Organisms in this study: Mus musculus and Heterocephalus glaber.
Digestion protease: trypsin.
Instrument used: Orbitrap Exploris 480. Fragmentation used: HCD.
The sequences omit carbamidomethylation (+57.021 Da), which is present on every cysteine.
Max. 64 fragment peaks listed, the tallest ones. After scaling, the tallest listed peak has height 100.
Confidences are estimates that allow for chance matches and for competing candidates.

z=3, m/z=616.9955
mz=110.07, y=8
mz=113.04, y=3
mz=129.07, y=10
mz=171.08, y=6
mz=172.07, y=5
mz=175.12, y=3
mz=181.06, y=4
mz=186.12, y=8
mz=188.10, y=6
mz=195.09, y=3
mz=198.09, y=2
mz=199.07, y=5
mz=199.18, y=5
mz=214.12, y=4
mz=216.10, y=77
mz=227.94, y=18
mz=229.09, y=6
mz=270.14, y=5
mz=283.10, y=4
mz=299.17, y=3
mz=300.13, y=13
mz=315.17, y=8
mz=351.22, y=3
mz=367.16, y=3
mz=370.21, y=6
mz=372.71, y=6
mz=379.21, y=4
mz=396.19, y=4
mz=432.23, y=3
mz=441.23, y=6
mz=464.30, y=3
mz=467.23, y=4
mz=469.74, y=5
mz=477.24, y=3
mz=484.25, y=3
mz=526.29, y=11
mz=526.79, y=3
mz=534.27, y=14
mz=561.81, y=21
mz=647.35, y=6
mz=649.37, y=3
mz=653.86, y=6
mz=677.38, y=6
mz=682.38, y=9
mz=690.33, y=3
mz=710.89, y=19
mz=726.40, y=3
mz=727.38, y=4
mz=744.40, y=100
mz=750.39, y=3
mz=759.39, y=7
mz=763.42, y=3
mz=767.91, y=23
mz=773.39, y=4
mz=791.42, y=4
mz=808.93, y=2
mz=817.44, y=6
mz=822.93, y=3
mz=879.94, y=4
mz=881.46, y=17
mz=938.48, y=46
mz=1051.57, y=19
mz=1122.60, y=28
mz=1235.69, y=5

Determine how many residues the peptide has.
Number of residues: 20.

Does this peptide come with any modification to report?
No, there is none to report.

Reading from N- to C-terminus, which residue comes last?
Arginine, symbol R.

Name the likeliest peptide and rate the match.
* TNVNGGAIALGHPLGGSGTR (prob. 99%)

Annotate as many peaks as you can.
y8 744.40; b2 216.10; y10 938.48; y12 1122.60; y17²⁺ 767.91; y12²⁺ 561.81; y11 1051.57; y16²⁺ 710.89; y9 881.46; y6 534.27; internal NGGA 300.13; y11²⁺ 526.29; internal GA 129.07; y15²⁺ 682.38; internal NV-CO 186.12; immonium H 110.07; b3 315.17; y17-NH3²⁺ 759.39; y9²⁺ 441.23; a2 188.10; y18²⁺ 817.44; y14²⁺ 653.86; y8²⁺ 372.71; internal NGG 229.09; y7 647.35; y13 1235.69; internal NG 172.07; y10²⁺ 469.74; b2-NH3 199.07; internal ALGH 379.21; internal NV 214.12; b8 727.38; b17-NH3²⁺ 750.39; y8-H2O 726.40; internal GH 195.09; internal GGAI 299.17; y1 175.12; y5 477.24; y9-H2O²⁺ 432.23; b2-H2O 198.09; y18-NH3²⁺ 808.93